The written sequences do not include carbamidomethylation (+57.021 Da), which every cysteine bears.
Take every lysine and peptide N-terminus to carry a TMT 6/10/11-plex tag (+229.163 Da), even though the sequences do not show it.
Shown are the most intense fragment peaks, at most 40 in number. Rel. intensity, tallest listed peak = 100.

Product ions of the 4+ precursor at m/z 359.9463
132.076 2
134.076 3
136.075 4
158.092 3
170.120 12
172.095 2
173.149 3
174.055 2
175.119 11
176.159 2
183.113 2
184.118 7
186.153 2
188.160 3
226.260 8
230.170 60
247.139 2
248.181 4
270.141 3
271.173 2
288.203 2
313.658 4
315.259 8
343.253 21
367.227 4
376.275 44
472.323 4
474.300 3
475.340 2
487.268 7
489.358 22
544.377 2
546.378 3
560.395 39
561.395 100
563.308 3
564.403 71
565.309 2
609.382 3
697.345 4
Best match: HGDSAMHLALR (highly likely)
Modifications: only the fixed ones; Elemental formula: C58[13C]4H102N19[15N]O17S; Calculated monoisotopic mass: 1435.7557 Da; Explained intensity: 22%; Backbone bonds with an ion: 8 of 10; Source protein: Nuclear factor NF-kappa-B p100 subunit (NFKB2, Q00653); Position in protein: 559-569; Taxon: Homo sapiens
Fragment ions:
132.076 2 n/a
134.076 3 n/a
136.075 4 n/a
158.092 3 y1-NH3
170.120 12 n/a
172.095 2 n/a
173.149 3 n/a
174.055 2 n/a
175.119 11 y1
176.159 2 n/a
183.113 2 n/a
184.118 7 b1^2
186.153 2 n/a
188.160 3 n/a
226.260 8 n/a
230.170 60 whole tag
247.139 2 n/a
248.181 4 n/a
270.141 3 b3^2
271.173 2 y2-NH3
288.203 2 y2
313.658 4 b4^2
315.259 8 n/a
343.253 21 n/a
367.227 4 b1
376.275 44 n/a
472.323 4 y4
474.300 3 n/a
475.340 2 n/a
487.268 7 n/a
489.358 22 n/a
544.377 2 n/a
546.378 3 n/a
560.395 39 n/a
561.395 100 n/a
563.308 3 n/a
564.403 71 n/a
565.309 2 n/a
609.382 3 y5
697.345 4 b5

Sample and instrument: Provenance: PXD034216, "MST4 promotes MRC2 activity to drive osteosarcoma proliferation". The sample was sourced from Homo sapiens. Recorded for this sample: strain: SaOS-2; material: osteosarcoma cells; tmt mix: MST4 overexpression and empty vector control, three replicates each. enzyme=trypsin. Mass spectrometer Orbitrap Fusion, fragmentation HCD.